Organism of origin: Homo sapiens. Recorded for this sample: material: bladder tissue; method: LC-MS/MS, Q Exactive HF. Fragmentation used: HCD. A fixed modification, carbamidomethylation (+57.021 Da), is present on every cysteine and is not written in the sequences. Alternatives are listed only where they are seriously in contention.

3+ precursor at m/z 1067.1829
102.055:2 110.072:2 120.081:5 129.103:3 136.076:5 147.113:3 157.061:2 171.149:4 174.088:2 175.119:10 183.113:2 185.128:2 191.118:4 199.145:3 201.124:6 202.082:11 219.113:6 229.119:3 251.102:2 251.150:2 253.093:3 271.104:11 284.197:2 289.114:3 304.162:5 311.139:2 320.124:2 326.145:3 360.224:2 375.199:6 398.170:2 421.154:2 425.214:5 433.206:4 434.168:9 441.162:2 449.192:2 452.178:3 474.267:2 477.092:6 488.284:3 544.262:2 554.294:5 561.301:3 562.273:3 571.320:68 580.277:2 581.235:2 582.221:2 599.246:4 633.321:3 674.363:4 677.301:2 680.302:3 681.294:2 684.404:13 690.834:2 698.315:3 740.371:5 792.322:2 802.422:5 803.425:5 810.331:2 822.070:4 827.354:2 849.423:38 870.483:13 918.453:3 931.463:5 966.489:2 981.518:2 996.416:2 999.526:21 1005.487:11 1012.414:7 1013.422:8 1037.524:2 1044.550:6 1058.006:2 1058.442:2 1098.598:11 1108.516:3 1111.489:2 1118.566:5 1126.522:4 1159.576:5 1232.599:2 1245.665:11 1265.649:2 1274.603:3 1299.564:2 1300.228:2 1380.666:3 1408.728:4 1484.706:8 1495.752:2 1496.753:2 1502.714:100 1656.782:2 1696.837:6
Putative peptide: KEVDEQMLSVQ[Deamidated]SKNSSYFVEWIPNNVK
Est. probability: 0.55
Alternatives: KEVDEQMLSVQSKNSSYFVEWIPNNVK as its M+1 isotope (0.25); KEVDEQMLSVQSKN[Deamidated]SSYFVEWIPNNVK (0.05)
Source protein: Tubulin beta-4A chain (TUBB4A, P04350) | Position in protein: 324-350 | Precursor neutral mass: 3198.527 Da
Interpreted peaks for the first candidate: Imm-E 102.055, Imm-F 120.081, y1-H2O 129.103, Imm-Y 136.076, y1 147.113, int(NSS-H2O) 271.104, int(NSS) 289.114, int(PNN) 326.145, y3 360.224, int(SYF) 398.170, int(PNNV) 425.214, int(NSSY) 452.178, y4 474.267, y5-NH3 554.294, y5 571.320, y6 684.404, y7 870.483, y8-H2O 981.518, y8 999.526, y9 1098.598, b10 1159.576, y10 1245.665, y11 1408.728, y12 1495.752, y12+i 1496.753, y14 1696.837